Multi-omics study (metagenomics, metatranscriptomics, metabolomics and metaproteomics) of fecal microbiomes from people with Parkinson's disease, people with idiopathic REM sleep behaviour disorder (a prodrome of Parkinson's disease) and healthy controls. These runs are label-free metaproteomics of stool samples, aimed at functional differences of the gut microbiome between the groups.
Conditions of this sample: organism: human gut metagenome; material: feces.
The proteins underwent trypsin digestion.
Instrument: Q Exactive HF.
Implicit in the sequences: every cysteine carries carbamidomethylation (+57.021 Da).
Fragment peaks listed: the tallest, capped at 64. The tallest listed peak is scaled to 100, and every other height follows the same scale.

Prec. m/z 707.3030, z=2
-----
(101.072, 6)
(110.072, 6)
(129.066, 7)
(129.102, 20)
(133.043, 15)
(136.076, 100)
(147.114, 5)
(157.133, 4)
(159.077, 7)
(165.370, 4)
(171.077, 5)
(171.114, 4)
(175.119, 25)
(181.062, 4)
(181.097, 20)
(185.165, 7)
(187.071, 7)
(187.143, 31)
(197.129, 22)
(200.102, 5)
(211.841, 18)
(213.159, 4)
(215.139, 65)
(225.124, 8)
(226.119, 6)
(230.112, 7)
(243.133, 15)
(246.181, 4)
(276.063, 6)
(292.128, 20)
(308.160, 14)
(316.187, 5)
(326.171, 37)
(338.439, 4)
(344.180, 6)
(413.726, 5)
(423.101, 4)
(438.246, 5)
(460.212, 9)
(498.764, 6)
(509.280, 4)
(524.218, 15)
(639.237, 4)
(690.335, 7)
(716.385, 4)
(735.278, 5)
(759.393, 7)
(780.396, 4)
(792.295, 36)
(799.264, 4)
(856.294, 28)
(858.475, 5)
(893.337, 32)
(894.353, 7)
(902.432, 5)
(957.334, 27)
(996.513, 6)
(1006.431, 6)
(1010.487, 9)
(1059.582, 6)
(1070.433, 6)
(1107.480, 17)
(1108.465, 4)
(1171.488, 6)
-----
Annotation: 175.12 y1 | 524.22 y4 | 639.24 y5 | 799.26 y6 | 856.29 y7 | 957.33 y8 | 1070.43 y9 | 1171.49 y10 | 243.13 b2 | 344.18 b3 | 460.21 y4-CH4SO | 735.28 y6-CH4SO | 792.30 y7-CH4SO | 893.34 y8-CH4SO | 1006.43 y9-CH4SO | 1107.48 y10-CH4SO | 225.12 b2-H2O | 326.17 b3-H2O | 215.14 a2 | 316.19 a3 | 133.04 imm(C(cam)) | 894.35 y8-CH4SO isotope
Possible sequences:
#1 EITLTGCDSM[Oxidation]DR (confidence 99%)
Mods: oxidation on M10 | Formula: C54H92N16O24S2 | Theoretical neutral mass: 1412.5912 Da | Error: +0.2 ppm | Intensity explained: 47% | Precursor neutral mass: 1412.591 Da | Residues whose order the peaks leave open: E1-I2, S9-D11